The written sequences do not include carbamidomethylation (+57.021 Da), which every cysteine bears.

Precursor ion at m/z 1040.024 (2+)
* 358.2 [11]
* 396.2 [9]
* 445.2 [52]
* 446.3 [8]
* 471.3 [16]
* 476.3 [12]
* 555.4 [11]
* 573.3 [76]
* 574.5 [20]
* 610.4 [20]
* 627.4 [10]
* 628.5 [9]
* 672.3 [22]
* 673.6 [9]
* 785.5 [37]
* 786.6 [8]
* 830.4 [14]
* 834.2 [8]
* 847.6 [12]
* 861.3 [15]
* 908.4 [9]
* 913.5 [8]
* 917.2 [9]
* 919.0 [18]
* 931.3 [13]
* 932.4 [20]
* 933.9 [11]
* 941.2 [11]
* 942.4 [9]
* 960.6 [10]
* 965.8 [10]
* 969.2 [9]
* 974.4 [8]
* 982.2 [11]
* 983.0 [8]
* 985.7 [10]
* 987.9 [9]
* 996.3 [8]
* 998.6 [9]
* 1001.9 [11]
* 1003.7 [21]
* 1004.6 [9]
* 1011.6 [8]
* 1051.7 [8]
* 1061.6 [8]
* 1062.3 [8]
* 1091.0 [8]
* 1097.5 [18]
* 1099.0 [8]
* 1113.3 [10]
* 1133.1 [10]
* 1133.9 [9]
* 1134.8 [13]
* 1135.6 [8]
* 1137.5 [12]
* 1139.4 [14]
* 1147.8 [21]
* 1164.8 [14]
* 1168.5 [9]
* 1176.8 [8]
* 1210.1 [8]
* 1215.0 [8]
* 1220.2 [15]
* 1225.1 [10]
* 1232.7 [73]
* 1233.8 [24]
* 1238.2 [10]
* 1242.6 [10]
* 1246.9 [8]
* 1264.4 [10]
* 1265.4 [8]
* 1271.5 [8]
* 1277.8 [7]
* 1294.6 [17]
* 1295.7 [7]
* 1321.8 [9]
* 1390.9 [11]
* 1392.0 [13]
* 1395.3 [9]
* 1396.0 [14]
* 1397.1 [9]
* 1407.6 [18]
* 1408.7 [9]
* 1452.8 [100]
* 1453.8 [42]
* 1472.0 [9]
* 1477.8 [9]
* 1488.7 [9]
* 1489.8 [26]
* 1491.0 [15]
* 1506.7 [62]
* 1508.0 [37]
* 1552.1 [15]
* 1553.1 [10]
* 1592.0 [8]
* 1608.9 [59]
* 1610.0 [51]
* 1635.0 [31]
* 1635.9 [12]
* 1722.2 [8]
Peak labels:
445.2 → y4
573.3 → y5
672.3 → y6
785.5 → y7
932.4 → y8
1061.6 → y9
1232.7 → y11
1452.8 → y13
1608.9 → y15
983.0 → y18²⁺
358.2 → b3
471.3 → b4
627.4 → b6
847.6 → b8
1294.6 → b12
1407.6 → b13
1506.7 → b14
1635.0 → b15
555.4 → y5-H2O
610.4 → b6-NH3
830.4 → b8-NH3
1488.7 → b14-H2O
1489.8 → b14-NH3
446.3 → y4 13C
574.5 → y5 13C
786.6 → y7 13C
1233.8 → y11 13C
1295.7 → b12 13C
1408.7 → b13 13C
1453.8 → y13 13C
1610.0 → y15 13C
1635.9 → b15 13C
Ranked matches:
1. DQNIGVGYGNEFIVKPTDL (near certain, 99%)
Modifications: none; Calculated mass: 2078.0320 Da; Intensity explained: 55%; Bonds covered: 11 of 18; From protein: Ceramide very long chain fatty acid hydroxylase scs7 (scs7, O13846); Protein positions: 79-97; Protein's organism: Schizosaccharomyces pombe; Observed mass: 2078.033 Da; Residues whose order the peaks leave open: Q2-N3, G5-V6, G7-Y8, G9-N10, P16-L19

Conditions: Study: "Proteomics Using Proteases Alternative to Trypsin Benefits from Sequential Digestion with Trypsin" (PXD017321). Taxon: Schizosaccharomyces pombe OY26. Tandem mass spectra were obtained on LTQ Orbitrap Elite by means of CID fragmentation. Fragment m/z values are accurate only to about 0.5.